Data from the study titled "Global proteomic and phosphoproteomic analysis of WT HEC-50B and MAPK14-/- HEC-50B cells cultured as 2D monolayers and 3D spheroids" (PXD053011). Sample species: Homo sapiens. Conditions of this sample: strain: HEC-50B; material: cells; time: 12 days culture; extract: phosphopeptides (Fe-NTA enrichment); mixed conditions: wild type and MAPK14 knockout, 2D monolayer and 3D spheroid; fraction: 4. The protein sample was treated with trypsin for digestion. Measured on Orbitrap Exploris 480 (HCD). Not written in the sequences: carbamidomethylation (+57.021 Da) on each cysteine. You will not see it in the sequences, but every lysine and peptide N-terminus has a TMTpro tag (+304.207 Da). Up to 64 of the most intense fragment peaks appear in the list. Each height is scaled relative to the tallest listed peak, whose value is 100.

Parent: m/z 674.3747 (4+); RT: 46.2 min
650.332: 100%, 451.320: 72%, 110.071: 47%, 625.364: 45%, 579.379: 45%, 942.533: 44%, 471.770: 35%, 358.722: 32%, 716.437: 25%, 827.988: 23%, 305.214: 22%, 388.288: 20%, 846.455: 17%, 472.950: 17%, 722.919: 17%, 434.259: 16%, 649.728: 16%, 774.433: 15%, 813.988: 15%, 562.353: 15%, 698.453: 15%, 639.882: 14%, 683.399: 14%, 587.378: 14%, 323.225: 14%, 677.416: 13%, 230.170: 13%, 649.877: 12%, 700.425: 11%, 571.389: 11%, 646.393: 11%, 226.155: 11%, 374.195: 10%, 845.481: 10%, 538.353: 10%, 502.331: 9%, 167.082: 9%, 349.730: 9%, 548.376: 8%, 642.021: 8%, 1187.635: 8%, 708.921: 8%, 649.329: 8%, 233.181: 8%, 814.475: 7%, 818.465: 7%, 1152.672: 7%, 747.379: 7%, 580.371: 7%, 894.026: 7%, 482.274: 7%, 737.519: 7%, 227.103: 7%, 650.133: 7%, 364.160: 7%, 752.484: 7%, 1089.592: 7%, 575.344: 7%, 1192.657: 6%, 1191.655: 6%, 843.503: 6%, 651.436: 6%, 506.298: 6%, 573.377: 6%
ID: ETDPVKS(+79.97)PPLPEHQK - confident, 99%
Molecular formula: C99[13C]21H196N23[15N]6O37P | Calculated monoisotopic mass: 2693.4611 Da | Bonds covered: 12 of 14 | Observed mass: 2693.470 Da | Residues the ladder does not order: T2-D3, P9-L10
What each peak is: 451.320 is y1+, 579.379 is y2+, 716.437 is y3+, 358.722 is y3++, 845.481 is y4+, 942.533 is y5+, 471.770 is y5++, 1152.672 is y7+, 625.364 is y8++, 434.259 is b1+, 650.332 is b3+, 747.379 is b4+, 846.455 is b5+, 639.882 is b6++, 562.353 is y2-NH3+, 722.919 is b8-H3PO4++, 827.988 is b10-H3PO4++, 649.877 is precursor-H3PO4++++, 227.103 is int(PE), 364.160 is int(PEH), 110.071 is imm H, 305.214 is whole tag, 650.133 is precursor-H3PO4++++ iso1